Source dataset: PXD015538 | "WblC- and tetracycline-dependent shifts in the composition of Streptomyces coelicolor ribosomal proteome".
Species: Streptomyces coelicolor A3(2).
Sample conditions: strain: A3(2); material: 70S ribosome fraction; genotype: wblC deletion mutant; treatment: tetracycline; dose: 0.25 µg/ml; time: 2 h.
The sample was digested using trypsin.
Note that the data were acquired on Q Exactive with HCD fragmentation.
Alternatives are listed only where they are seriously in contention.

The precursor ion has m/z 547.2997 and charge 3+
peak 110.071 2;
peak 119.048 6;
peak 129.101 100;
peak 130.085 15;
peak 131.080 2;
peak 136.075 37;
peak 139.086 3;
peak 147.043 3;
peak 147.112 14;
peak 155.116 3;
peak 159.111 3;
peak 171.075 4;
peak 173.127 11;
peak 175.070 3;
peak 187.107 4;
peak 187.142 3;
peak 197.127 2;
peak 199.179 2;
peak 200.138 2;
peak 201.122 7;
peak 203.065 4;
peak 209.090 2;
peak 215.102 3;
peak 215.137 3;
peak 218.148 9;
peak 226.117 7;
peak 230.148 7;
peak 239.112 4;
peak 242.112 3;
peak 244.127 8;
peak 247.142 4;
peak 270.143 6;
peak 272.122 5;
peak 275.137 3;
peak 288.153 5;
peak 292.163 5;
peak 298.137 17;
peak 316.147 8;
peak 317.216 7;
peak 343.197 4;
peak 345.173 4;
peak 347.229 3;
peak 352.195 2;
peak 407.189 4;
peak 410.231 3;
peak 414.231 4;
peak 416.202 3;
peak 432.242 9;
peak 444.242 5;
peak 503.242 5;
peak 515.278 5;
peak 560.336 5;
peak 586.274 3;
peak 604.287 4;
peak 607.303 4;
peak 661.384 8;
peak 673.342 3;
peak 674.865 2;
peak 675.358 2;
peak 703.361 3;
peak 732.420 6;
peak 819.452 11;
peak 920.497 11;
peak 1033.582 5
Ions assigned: y1-H2O 129.101 | y1-NH3 130.085 | imm Y 136.075 | y1 147.112 | y3++ 159.111 | y2-H2O 200.138 | y2-NH3 201.122 | y2 218.148 | b2-NH3 275.137 | b2 292.163 | int DSI-H2O 298.137 | int DSI 316.147 | y3 317.216 | int KDV 343.197 | int TKD 345.173 | b3 407.189 | y8++ 410.231 | y4-H2O 414.231 | y4 432.242 | int KDSI 444.242 | y5 560.336 | b5 607.303 | y6 661.384 | y13++ 674.865 | b6-NH3 703.361 | y7 732.420 | y8 819.452 | y9 920.497 | y10 1033.582
Top hit: YKDSILTSATKDVAK
Estimated confidence: 0.99
Formula: C72H122N18O25
Precursor mass error: -3.4 ppm
Cleavages seen: 12 of 14
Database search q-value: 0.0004
Protein: Lipoprotein (SCO4885, Q9AK41)
Organism: Streptomyces coelicolor
Measured neutral mass: 1638.877 Da